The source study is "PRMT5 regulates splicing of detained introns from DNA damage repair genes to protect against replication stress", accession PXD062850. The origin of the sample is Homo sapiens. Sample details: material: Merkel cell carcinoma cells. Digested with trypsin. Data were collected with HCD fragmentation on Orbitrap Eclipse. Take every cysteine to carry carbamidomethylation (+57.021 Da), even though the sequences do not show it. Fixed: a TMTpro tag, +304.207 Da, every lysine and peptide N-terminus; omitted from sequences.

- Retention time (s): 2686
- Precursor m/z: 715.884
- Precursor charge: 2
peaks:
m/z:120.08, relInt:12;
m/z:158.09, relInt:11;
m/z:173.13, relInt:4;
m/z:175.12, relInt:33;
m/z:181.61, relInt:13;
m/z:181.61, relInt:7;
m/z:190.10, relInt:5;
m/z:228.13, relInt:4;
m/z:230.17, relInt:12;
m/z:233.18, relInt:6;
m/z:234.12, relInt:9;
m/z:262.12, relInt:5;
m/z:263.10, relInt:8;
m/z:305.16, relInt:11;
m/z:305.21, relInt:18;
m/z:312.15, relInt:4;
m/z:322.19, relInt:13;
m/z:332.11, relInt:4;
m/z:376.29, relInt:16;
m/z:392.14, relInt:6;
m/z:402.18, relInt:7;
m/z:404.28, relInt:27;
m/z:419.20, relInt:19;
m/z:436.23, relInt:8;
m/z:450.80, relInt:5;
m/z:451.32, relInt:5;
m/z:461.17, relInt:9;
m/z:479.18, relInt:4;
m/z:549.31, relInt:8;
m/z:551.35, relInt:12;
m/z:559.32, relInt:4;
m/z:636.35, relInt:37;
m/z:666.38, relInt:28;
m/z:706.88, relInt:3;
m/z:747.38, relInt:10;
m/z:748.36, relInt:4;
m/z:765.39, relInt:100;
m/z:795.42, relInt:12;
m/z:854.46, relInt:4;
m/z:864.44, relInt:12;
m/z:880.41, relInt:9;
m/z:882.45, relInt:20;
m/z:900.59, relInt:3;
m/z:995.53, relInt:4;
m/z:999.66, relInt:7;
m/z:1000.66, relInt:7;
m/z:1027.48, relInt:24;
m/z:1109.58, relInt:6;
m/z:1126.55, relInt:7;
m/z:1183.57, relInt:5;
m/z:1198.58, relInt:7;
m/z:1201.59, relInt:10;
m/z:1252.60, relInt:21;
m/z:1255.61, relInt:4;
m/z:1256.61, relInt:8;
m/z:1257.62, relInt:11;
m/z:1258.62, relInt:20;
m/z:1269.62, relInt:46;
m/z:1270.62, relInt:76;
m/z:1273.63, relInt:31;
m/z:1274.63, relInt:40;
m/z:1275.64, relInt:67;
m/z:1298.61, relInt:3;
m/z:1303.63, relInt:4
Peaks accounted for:
175.12 y1
322.19 y2
436.23 y3
549.31 y4
636.35 y5
765.39 y6
880.41 y7
1027.48 y8
404.28 b1
551.35 b2
666.38 b3
795.42 b4
882.45 b5
995.53 b6
1109.58 b7
158.09 y1-NH3
305.16 y2-NH3
419.20 y3-NH3
747.38 y6-H2O
748.36 y6-NH3
864.44 b5-H2O
376.29 a1
854.46 a5
706.88 parent-H2O^2
228.13 internal-LN
234.12 internal-NF-CO
262.12 internal-NF
263.10 internal-FD
332.11 internal-DES
392.14 internal-FDE
479.18 internal-FDES
120.08 Imm-F
305.21 cleaved tag
Assignment: VFDESLNFR (prob. 99%)
Mods: only the fixed ones | Chemical formula: C59[13C]7H100N14[15N]2O19 | Calculated mass: 1429.7526 Da | Bonds covered: 8 of 8 | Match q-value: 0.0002 | Protein: Centrosomal protein of 170 kDa (CEP170, Q5SW79) | Organism: Homo sapiens | Measured neutral mass: 1429.753 Da | Order taken from the database: none